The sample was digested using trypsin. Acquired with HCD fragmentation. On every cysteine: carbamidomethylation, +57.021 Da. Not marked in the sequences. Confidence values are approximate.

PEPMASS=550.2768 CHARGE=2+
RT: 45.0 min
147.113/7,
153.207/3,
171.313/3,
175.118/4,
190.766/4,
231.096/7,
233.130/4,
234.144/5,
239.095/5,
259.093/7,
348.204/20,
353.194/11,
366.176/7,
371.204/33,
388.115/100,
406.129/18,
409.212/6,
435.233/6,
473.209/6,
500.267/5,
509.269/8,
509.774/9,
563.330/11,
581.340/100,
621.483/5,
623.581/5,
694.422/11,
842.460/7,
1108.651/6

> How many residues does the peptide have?
Peptide length = 9 residues.

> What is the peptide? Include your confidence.
EEM[Oxidation]IPLHSK (high)

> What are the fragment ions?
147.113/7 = y1+,
153.207/3 = unknown,
171.313/3 = unknown,
175.118/4 = unknown,
190.766/4 = unknown,
231.096/7 = a2+,
233.130/4 = unknown,
234.144/5 = y2+,
239.095/5 = unknown,
259.093/7 = b2+,
348.204/20 = int(PLH),
353.194/11 = y3-H2O+,
366.176/7 = unknown,
371.204/33 = y3+,
388.115/100 = b3-H2O+,
406.129/18 = b3+,
409.212/6 = unknown,
435.233/6 = int(PLHS),
473.209/6 = unknown,
500.267/5 = unknown,
509.269/8 = unknown,
509.774/9 = unknown,
563.330/11 = y5-H2O+,
581.340/100 = y5+,
621.483/5 = unknown,
623.581/5 = unknown,
694.422/11 = y6+,
842.460/7 = unknown,
1108.651/6 = unknown

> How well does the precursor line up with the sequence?
Using the theoretical m/z of 550.2762, one obtains an error of +1.0 ppm.

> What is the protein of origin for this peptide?
Hemolysin-type calcium binding protein / bacteriocin (frpC, Q6ML14, Bdellovibrio bacteriovorus), residues 354 to 362.

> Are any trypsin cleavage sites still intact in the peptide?
The peptide contains none.